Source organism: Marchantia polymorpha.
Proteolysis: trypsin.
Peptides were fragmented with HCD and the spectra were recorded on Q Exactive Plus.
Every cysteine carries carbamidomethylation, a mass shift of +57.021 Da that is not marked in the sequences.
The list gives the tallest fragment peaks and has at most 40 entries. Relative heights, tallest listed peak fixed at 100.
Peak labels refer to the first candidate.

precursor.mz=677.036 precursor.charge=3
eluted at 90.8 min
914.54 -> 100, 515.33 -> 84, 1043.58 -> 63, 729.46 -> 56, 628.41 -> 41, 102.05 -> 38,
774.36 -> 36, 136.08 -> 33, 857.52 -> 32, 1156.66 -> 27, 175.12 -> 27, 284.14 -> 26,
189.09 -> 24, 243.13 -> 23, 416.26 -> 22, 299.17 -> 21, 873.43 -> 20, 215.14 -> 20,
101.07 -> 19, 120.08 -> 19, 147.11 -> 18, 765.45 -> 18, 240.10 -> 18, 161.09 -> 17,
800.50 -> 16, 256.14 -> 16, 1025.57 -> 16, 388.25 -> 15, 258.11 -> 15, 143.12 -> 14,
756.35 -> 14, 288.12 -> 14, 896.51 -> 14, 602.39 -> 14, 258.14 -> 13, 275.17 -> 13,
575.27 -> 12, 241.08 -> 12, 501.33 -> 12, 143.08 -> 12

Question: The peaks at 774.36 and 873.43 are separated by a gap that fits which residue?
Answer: A residue mass of 99.07, that of valine (V), matches the observed gap of 99.07.

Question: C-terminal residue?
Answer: R (arginine).

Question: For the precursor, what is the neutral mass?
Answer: Mass (neutral) 2028.086 Da, computed as (m/z − 1.00728) × 3.

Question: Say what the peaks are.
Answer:
| m/z | ion |
|---|---|
| 175.12 | y1 +R |
| 416.26 | y3 +QI |
| 515.33 | y4 +V |
| 628.41 | y5 +I |
| 729.46 | y6 +T |
| 800.50 | y7 +A |
| 857.52 | y8 +G |
| 914.54 | y9 +G |
| 1043.58 | y10 +E |
| 1156.66 | y11 +I |
| 189.09 | b2 +ST |
| 575.27 | b6 |
| 774.36 | b8 +QA |
| 873.43 | b9 +V |
| 1025.57 | y10-H2O |
| 258.11 | b3-H2O |
| 756.35 | b8-H2O |
| 161.09 | a2 |
| 215.14 | internal TI |
| 243.13 | internal IE |
| 288.12 | internal SEA |
| 299.17 | internal AVQ |
| 101.07 | Imm-Q |
| 102.05 | Imm-E |

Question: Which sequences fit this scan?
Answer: STSEAVQAVIEGGATIVQIR [99%]
Looks chimeric with: EEPWYGLEQEYTLLQK/3 at m/z 676.00, with y1 147.11, y2 275.17, y3 388.25, y4 501.33, y5 602.39, y6 765.45